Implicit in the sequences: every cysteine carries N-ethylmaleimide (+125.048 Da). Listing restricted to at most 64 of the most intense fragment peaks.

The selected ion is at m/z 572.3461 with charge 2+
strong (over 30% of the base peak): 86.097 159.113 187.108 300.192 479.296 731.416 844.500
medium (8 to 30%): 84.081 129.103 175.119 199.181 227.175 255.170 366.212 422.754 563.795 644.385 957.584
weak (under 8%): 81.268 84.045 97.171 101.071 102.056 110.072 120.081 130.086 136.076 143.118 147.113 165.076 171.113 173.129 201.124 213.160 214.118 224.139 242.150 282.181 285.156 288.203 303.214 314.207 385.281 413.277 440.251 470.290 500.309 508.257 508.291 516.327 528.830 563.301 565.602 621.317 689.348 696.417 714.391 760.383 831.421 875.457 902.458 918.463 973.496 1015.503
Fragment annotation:
175.119  y1 +R
303.214  y2 +K
516.327  y4 +NV
644.385  y6 +AG
731.416  y7 +S
366.212  y7++
844.500  y8 +I
422.754  y8++
957.584  y9 +L
479.296  y9++
528.830  y10++ +V
187.108  b2 +SV
300.192  b3 +L
413.277  b4 +I
500.309  b5 +S
714.391  y7-NH3
470.290  y9-H2O++
282.181  b3-H2O
159.113  a2
385.281  a4
173.129  int IS-CO
199.181  int LI-CO
201.124  int IS
213.160  int VL
214.118  int NV
227.175  int LI
314.207  int LIS
84.081  imm. K-NH3
86.097  imm. L/I
Top hit: SVLISAGNVKR (prob. 99%)
Mods: none
Matched intensity: 79%
Protein: Dynein heavy chain, cytoplasmic (Dhc64C, P37276)
Species: Drosophila melanogaster
Measured neutral mass: 1142.678 Da
Probable co-eluting peptide: VAAAAAADAEVGK (2+), giving y1 147.113, b2 171.113, b3 242.150, y7 689.348, y8 760.383, y9 831.421, y10 902.458, y11 973.496

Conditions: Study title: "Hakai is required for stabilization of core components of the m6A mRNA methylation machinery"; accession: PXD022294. Organism: Drosophila melanogaster. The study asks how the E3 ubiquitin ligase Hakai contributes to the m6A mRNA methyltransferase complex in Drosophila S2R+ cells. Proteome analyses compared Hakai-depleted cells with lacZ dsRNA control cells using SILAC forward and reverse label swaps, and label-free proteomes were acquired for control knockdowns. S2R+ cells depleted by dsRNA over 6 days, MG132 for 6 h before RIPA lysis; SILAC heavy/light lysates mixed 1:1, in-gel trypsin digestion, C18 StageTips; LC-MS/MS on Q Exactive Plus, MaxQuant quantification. Sample details: strain: S2R+; material: cells; genotype: control knockdown (lacZ dsRNA). The protease here was trypsin. Peptides were fragmented with HCD and the spectra were recorded on Q Exactive Plus.